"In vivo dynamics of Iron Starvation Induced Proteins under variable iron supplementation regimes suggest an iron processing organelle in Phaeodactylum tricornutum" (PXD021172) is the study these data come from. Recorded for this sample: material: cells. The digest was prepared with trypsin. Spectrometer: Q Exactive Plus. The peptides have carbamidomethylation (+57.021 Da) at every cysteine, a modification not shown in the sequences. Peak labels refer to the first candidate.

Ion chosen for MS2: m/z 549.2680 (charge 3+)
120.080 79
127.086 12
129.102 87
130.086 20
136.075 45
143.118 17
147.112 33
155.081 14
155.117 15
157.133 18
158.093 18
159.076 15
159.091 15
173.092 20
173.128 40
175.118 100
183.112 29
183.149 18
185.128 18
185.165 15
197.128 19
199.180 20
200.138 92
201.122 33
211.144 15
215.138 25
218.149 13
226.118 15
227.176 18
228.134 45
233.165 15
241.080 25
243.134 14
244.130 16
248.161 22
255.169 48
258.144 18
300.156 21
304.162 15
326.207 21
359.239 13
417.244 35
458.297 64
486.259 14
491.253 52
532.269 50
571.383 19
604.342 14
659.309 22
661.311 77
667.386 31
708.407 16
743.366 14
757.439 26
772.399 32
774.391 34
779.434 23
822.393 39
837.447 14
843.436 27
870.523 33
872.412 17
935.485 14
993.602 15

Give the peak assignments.
175.118 y1, 304.162 y2, 417.244 y3, 532.269 y4, 661.311 y5, 774.391 y6, 244.130 b2, 486.259 b4, 743.366 b6, 872.412 b7, 158.093 y1-NH3, 226.118 b2-H2O

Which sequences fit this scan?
{"KDEIQEEIEDLER": "99%"}

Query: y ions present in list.
y1, y2, y3, y4, y5 and y6.